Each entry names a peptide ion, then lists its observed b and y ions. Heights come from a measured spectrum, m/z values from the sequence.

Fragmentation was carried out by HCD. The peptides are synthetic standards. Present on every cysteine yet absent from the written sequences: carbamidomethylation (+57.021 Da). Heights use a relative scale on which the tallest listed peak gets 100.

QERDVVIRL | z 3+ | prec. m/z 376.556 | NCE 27
132.102 3 y1
201.147 2 y3²⁺
250.681 5 y4²⁺
265.122 4 b4²⁺
288.203 26 y2
314.656 2 b5²⁺
401.287 100 y3
414.210 1 b3
435.780 7 y7²⁺
500.301 10 y8²⁺
500.355 46 y4
529.237 8 b4
599.424 7 y5
628.305 12 b5
714.451 2 y6

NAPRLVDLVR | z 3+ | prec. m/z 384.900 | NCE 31
175.119 17 y1
186.087 6 b2
274.187 12 y2
387.271 25 y3
435.780 6 y7²⁺
484.306 100 y8²⁺
502.298 33 y4
519.825 13 y9²⁺
601.367 3 y5
714.451 4 y6

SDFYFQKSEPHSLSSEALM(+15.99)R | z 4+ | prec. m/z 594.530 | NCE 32
175.119 26 y1
203.066 100 b2
218.123 16 y3²⁺
253.641 12 y4²⁺
322.154 63 y2
350.135 43 b3
435.238 88 y3
456.207 4 b11³⁺
487.233 3 y13³⁺
506.276 95 y4
513.198 11 b4
573.782 15 y10²⁺
621.640 22 y16³⁺
622.309 85 y11²⁺
635.318 24 y5
660.266 4 b5
675.995 26 y17³⁺
683.807 21 b11²⁺
686.830 3 y12²⁺
722.350 28 y6
725.018 58 y18³⁺
727.323 17 b12²⁺
730.346 27 y13²⁺
763.360 22 y19³⁺
783.865 10 b13²⁺
788.325 3 b6
794.393 38 y14²⁺
809.382 69 y7
827.381 12 b14²⁺
870.897 4 b15²⁺
922.466 30 y8
931.957 36 y16²⁺
1009.498 41 y9
1132.495 12 b9
1243.610 8 y11

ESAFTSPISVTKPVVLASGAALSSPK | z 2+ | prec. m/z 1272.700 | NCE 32
147.113 5 y1
217.082 2 b2
244.166 39 y2
288.119 11 b3
331.198 20 y3
418.230 18 y4
435.187 5 b4
531.314 10 y5
536.235 7 b5
602.351 12 y6
623.267 9 b6
673.388 3 y7
720.320 3 b7
730.409 11 y8
817.441 14 y9
833.404 6 b8
856.501 5 y18²⁺
888.479 16 y10
920.436 5 b9
961.570 33 y20²⁺
1001.563 19 y11
1005.086 10 y21²⁺
1019.504 4 b10
1055.609 11 y22²⁺
1064.088 2 b22²⁺
1100.631 9 y12
1120.552 2 b11
1129.144 6 y23²⁺
1164.662 4 y24²⁺
1199.699 3 y13
1208.178 2 y25²⁺
1248.647 2 b12
1296.752 100 y14
1424.847 16 y15
1444.768 2 b14
1525.895 37 y16
1543.837 2 b15
1624.963 8 y17
1656.921 2 b16
1711.995 14 y18
1825.079 1 y19
1922.132 18 y20

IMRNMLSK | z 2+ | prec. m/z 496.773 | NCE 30
147.113 60 y1
234.145 86 y2
245.132 2 b2
258.142 1 b4²⁺
323.662 9 b5²⁺
347.229 9 y3
401.233 6 b3
423.720 7 b7²⁺
440.231 14 y7²⁺
515.276 12 b4
592.312 4 y5
646.316 51 b5
759.400 100 b6
846.432 60 b7
879.454 16 y7

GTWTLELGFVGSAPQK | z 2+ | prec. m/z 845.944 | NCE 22
147.113 7 y1
275.171 1 y2
345.156 4 b3
372.224 67 y3
443.261 23 y4
446.203 14 b4
530.293 17 y5
559.287 11 b5
587.315 49 y6
673.869 2 y13²⁺
686.383 26 y7
688.330 19 b6
766.909 10 y14²⁺
801.414 27 b7
817.433 2 y15²⁺
833.452 27 y8
858.436 11 b8
890.473 100 y9
1003.557 36 y10
1005.504 11 b9
1104.572 11 b10
1132.600 40 y11
1161.594 5 b11
1245.684 14 y12
1248.626 6 b12
1319.663 7 b13
1346.731 8 y13
1544.774 2 b15

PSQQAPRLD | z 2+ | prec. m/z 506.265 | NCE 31
134.045 4 y1
185.092 22 b2
247.129 1 y2
250.645 2 y4²⁺
313.151 11 b3
383.204 9 b7²⁺
403.230 4 y3
414.222 5 y7²⁺
439.746 6 b8²⁺
441.209 10 b4
457.738 2 y8²⁺
500.283 57 y4
512.246 7 b5
571.320 55 y5
699.378 59 y6
765.400 2 b7
827.437 43 y7
914.469 100 y8

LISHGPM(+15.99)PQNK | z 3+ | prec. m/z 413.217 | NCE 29
147.113 13 y1
227.175 14 b2
243.637 4 y4²⁺
261.156 38 y2
303.174 2 b6²⁺
365.681 4 y6²⁺
376.692 3 b7²⁺
389.214 5 y3
394.192 5 y7²⁺
462.721 83 y8²⁺
486.267 91 y4
506.237 100 y9²⁺
508.288 3 b5
562.779 58 y10²⁺
633.302 5 y5
730.355 28 y6
787.377 95 y7
924.436 4 y8
1011.468 2 y9

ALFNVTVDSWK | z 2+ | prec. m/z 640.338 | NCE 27
147.113 5 y1
185.128 43 b2
332.197 10 b3
333.192 7 y2
420.224 11 y3
446.240 10 b4
535.251 16 y4
545.308 12 b5
548.277 17 y9²⁺
604.819 2 y10²⁺
634.320 22 y5
646.356 1 b6
735.367 100 y6
834.436 43 y7
948.479 58 y8
1095.547 53 y9

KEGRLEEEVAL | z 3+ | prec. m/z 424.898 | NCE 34
132.102 100 y1
203.139 27 y2
258.145 1 b2
357.201 5 b6²⁺
421.722 16 b7²⁺
471.267 4 b4
486.243 79 b8²⁺
508.275 2 y9²⁺
535.777 26 b9²⁺
571.296 4 b10²⁺
713.394 3 b6
842.437 5 b7
971.479 25 b8
1070.548 3 b9